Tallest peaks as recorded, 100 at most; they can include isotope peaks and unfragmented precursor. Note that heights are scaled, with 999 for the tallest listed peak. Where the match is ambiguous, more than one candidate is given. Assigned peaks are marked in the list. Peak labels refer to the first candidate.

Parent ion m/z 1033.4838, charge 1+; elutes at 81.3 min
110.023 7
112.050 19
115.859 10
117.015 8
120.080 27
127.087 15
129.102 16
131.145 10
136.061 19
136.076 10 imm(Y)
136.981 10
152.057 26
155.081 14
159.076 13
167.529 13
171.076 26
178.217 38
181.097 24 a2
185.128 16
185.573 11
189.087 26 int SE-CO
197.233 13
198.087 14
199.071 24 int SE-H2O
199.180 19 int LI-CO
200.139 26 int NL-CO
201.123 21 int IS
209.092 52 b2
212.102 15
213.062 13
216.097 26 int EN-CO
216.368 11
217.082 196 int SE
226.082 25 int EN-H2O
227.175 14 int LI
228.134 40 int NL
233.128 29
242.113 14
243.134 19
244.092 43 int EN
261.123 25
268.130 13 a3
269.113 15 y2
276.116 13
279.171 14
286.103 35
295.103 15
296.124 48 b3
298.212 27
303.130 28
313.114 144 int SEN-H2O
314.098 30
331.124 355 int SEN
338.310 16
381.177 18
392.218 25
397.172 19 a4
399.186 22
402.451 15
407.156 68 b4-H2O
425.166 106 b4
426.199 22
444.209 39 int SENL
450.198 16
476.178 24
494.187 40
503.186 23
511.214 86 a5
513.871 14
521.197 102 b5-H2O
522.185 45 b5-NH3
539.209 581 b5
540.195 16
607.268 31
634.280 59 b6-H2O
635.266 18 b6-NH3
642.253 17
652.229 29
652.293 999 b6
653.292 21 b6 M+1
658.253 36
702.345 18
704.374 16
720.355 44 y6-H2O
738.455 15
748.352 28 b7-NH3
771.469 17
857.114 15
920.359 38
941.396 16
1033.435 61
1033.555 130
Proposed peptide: (pyro)-QPSENLISY, 99%
Mods: cyclisation to pyroglutamate on the N-terminus
Chemical formula: C46H68N10O17
Calculated monoisotopic mass: 1032.4764 Da
Error: +0.1 ppm
Backbone bonds with an ion: 6 of 8
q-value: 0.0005
From protein: Retinoblastoma-associated protein (RB1, P06400)
Taxon: Homo sapiens

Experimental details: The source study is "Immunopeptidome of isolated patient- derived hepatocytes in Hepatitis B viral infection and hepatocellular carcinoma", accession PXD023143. The sample originates from Homo sapiens. The sample: extract: HLA-I bound peptides (immunoprecipitation). Which protease was used? None; the peptides were measured undigested. Instrument: Orbitrap Fusion Lumos; fragmentation: HCD.